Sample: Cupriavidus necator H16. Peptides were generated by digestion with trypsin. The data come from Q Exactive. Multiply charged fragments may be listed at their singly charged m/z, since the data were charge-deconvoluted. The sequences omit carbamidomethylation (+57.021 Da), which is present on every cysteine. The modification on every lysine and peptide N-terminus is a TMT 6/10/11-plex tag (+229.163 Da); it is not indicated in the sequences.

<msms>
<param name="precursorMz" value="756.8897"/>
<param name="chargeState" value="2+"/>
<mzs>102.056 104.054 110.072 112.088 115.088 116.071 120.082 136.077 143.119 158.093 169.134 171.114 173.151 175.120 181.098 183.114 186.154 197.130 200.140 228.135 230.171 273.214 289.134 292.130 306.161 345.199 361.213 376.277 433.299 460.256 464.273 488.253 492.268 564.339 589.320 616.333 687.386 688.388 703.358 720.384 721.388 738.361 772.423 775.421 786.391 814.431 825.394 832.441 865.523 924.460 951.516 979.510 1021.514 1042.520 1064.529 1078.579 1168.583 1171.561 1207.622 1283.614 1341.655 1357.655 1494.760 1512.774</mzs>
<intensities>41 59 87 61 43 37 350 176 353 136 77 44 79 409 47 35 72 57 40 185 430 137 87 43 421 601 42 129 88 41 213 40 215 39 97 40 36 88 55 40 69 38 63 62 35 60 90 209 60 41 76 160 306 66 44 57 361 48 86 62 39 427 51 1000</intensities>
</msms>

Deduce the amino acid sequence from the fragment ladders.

In neutral form, the 2+ precursor at m/z 756.8897 has a mass of 1511.765 Da.

y series (read from the C-terminus; start 19.018, water plus a proton):
y1 175.120: +156.102 = R
y2 306.161: +131.041 = M
y? 738.361: +432.200 = an unassigned stretch
y? 825.394: +87.033 = S
y? 924.460: +99.066 = V
y? 1021.514: +97.054 = P
y? 1168.583: +147.069 = F
How far from the last y ion to MH+? 344.19 = D with the terminal +229.16

The b ions, taken from the N-terminus, build up from a proton (1.007):
b1 345.199: +344.192 = D with the terminal +229.16
b2 492.268: +147.069 = F
b3 589.320: +97.052 = P
b4 688.388: +99.068 = V
b5 775.421: +87.033 = S
b6 832.441: +57.020 = G
b7 979.510: +147.069 = F
b8 1078.579: +99.069 = V
b9 1207.622: +129.043 = E
Between the last b ion and the whole peptide (MH+ - H2O): 287.14 = a gap (could be M + R, or T + W, in either order)

Calculated mass 1511.765 Da; matched peptide DFPVSGFVEMR.

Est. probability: 99%
Peak annotations:
ion	m/z
y1	175.120
y2	306.161
y6	738.361
y7	825.394
y8	924.460
y9	1021.514
y10	1168.583
b1	345.199
b2	492.268
b3	589.320
b4	688.388
b5	775.421
b6	832.441
b7	979.510
b8	1078.579
b9	1207.622
y1-NH3	158.093
y2-NH3	289.134
b6-H2O	814.431
a2	464.273
a7	951.516
precursor	1512.774
int PV-CO	169.134
int PV	197.130
int SGF	292.130
int PVSGF	488.253
Imm-E	102.056
Imm-M	104.054
Imm-R-NH3	112.088
Imm-F	120.082
cleaved tag	230.171